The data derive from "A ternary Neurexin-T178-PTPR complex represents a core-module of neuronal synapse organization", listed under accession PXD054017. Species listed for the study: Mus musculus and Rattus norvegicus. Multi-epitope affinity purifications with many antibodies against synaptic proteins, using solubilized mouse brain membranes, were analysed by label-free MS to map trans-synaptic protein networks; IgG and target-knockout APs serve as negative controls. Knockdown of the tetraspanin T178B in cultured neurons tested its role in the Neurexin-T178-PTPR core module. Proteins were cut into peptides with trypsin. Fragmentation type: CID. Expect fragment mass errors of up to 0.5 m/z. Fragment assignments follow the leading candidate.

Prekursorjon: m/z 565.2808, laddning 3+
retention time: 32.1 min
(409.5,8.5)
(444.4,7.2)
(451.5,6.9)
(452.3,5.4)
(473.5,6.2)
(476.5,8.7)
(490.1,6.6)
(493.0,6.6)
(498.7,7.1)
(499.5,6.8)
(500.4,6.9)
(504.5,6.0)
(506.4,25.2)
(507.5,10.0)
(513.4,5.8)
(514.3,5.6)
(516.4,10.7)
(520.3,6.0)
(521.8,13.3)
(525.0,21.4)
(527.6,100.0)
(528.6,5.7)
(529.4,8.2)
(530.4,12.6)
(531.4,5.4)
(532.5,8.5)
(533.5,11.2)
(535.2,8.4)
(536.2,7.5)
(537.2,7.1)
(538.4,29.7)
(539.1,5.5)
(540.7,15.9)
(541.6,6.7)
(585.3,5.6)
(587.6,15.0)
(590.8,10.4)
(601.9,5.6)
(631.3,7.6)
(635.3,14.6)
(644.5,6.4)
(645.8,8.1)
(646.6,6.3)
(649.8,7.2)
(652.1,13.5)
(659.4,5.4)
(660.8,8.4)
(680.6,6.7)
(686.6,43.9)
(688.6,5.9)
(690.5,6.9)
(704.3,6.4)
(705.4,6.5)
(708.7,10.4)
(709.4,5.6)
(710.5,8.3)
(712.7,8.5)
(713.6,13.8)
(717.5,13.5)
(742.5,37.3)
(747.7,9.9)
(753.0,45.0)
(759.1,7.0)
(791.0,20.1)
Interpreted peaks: y14+++ (527.6) | b10++ (530.4) | y4+ (538.4) | y5+ (635.3) | y13++ (742.5) | y14++ (791.0)
Sequence: LPGQEGVHIQPM(+15.99)SER - confident, 99%
Modifications: oxidation on M12
Chemical formula: C71H116N22O24S
Calculated monoisotopic mass: 1692.8254 Da
Precursor mass error: -2.8 ppm
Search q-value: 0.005
Residues whose order the peaks leave open: G3-Q10, M12-R15